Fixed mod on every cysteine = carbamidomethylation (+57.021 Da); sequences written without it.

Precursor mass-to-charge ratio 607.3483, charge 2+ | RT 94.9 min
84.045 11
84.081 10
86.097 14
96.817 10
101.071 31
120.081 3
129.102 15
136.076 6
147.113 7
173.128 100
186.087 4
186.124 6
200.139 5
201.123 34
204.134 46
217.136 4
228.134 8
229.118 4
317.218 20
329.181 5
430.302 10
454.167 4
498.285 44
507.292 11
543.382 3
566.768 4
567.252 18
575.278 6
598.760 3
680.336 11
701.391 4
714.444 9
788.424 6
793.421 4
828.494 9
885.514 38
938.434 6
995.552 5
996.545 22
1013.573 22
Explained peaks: 147.113 = y1, 204.134 = y2, 317.218 = y3, 430.302 = y4, 543.382 = y5, 714.444 = y7, 828.494 = y8, 885.514 = y9, 1013.573 = y10, 507.292 = y10^2+, 201.123 = b2, 329.181 = b3, 129.102 = y1-H2O, 186.124 = y2-H2O, 996.545 = y10-NH3, 173.128 = a2, 186.087 = internal QG, 200.139 = internal VQ-CO, 228.134 = internal VQ, 84.045 = imm(Q-NH3), 84.081 = imm(K-NH3), 86.097 = imm(L/I), 101.071 = imm(Q)
What it could be:
1. TVQGNGNLLIGK - 99%
Modifications: none; Molecular formula: C52H92N16O17; Theoretical neutral mass: 1212.6826 Da; Precursor error: -0.5 ppm; Explained intensity: 76%; Residues the ladder does not order: T1-V2, G6-N7

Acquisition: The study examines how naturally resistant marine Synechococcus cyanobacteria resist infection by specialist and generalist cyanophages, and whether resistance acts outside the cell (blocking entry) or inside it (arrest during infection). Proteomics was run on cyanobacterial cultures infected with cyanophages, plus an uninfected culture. Recorded for this sample: organism: Synechococcus; treatment: uninfected. Enzyme: trypsin. The fragmentation method was HCD, and the measurements were made on Q Exactive.